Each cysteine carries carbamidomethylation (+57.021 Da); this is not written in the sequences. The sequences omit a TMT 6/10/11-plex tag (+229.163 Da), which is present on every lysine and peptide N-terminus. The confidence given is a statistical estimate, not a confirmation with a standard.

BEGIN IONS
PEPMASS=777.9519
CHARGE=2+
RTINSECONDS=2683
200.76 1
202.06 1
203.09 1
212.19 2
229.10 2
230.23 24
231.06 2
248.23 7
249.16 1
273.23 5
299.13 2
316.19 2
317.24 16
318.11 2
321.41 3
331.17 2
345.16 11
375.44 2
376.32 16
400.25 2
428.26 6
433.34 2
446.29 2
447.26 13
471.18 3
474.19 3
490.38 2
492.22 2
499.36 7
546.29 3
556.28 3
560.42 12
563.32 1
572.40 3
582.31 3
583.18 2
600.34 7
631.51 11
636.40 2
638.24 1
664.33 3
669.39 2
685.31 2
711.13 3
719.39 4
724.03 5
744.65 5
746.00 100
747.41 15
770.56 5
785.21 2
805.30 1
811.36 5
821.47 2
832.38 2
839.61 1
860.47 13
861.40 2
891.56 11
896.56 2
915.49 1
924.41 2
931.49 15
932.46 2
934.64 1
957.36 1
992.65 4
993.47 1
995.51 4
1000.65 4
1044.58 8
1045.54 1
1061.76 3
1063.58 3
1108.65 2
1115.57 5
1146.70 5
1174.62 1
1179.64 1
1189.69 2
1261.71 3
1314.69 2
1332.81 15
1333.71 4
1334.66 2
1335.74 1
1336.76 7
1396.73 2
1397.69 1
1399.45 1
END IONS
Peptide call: DM[+15.9949]ATFLALAK
Probability correct: 99%
Modified residues: oxidation on M2
Formula: C65[13C]8H121N13[15N]2O19S
Error: -0.0 ppm
Backbone bonds with an ion: 9 of 9
Source protein: Protein disulfide-isomerase A2 (Pdia2, D3Z6P0)
Location: 189-198
Species: Mus musculus
Observed mass: 1553.889 Da
Fragment assignments:
y1	376.32
y2	447.26
y3	560.42
y4	631.51
y5	744.65
y6	891.56
y6(2+)	446.29
y7	992.65
y8	1063.58
b1	345.16
b2	492.22
b4	664.33
b5	811.36
b6	924.41
b7	995.51
b9	1179.64
b2-H2O	474.19
b3-NH3	546.29
a1	317.24
y7 isotope	993.47

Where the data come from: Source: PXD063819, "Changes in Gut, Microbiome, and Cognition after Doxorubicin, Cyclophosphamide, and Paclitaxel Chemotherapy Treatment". This sample is of Mus musculus origin. The proteins were cleaved with trypsin. The mass spectrometer used for acquisition was Orbitrap Eclipse. Fragment m/z values are accurate only to about 0.5.